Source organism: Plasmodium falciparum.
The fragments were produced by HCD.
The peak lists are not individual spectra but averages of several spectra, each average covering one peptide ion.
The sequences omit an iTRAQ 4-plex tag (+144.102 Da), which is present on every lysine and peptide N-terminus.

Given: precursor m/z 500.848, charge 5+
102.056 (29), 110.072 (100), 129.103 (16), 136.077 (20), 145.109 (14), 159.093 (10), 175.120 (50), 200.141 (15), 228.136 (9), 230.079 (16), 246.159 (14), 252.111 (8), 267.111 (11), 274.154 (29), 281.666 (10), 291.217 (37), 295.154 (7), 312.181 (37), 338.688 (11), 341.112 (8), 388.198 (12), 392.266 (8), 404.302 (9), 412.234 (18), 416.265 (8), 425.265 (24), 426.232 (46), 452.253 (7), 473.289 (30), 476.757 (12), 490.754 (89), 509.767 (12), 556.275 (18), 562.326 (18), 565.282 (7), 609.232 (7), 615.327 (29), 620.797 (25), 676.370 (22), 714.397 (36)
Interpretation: ENLNVHEMELEDNINHIHR [almost certain]
Modified residues: only the fixed ones | Share of listed intensity explained: 83% | Residues whose order the peaks leave open: L3-N4, L10-E11, N13-I14
Interpreted peaks:
  102.056 E immonium
  110.072 H immonium
  145.109 whole tag
  175.120 y(1)
  200.141 int(NL-28)
  228.136 int(NL)
  230.079 int(DN)
  246.159 a(1)
  252.111 int(NH)
  267.111 int(HE)
  274.154 b(1)
  281.666 y(4)^2
  295.154 y(2)-17
  312.181 y(2)
  338.688 y(5)^2
  388.198 b(2)
  425.265 y(3)
  426.232 b(6)^2
  452.253 y(7)^2
  473.289 a(3)
  490.754 b(7)^2
  509.767 y(8)^2
  556.275 b(8)^2
  562.326 y(4)
  565.282 y(9)-18^2
  615.327 b(4)
  620.797 b(9)^2
  676.370 y(5)
  714.397 b(5)